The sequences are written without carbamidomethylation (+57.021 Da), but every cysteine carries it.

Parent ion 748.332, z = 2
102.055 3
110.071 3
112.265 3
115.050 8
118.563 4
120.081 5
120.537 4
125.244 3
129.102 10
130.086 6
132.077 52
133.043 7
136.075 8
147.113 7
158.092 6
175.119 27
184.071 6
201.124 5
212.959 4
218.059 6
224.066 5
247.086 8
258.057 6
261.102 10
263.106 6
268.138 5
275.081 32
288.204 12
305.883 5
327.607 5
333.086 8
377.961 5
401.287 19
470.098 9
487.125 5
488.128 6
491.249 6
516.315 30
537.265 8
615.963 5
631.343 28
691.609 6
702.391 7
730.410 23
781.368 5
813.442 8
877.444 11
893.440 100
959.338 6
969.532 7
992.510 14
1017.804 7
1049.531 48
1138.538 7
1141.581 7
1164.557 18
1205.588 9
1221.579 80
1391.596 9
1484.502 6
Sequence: NCGDGVM(diox)VDDIIR
Confidence: highly likely
Chemical formula: C58H98N18O24S2
Calculated mass: 1494.6443 Da
Share of listed intensity explained: 62%
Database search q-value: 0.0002
Protein: Formate acetyltransferase (pflB, A0A2D3LN74)
Position in protein: 199-211
Organism: Prevotella intermedia
Observed mass: 1494.649 Da
Order not fixed by the main ion series: N1-C2
Annotation: 133.043 [imm. C(cam)], 158.092 [y1-NH3], 175.119 [y1], 218.059 [internal CG], 247.086 [a2], 258.057 [b2-NH3], 263.106 [internal VM(diox)], 275.081 [b2], 288.204 [y2], 333.086 [internal CGD], 401.287 [y3], 487.125 [b5-NH3], 516.315 [y4], 631.343 [y5], 730.410 [y6], 893.440 [y7], 992.510 [y8], 1049.531 [y9], 1164.557 [y10], 1221.579 [y11]

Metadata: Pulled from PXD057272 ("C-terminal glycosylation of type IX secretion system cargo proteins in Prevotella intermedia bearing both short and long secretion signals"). Source organism: Prevotella intermedia ATCC 25611 = DSM 20706. Sample details: strain: ATCC 25611; medium: brain-heart infusion and tryptic soy broth with hemin, vitamin K and cysteine; time: 24 h growth. Proteins were cut into peptides with trypsin. Spectra were acquired on Orbitrap Fusion Lumos.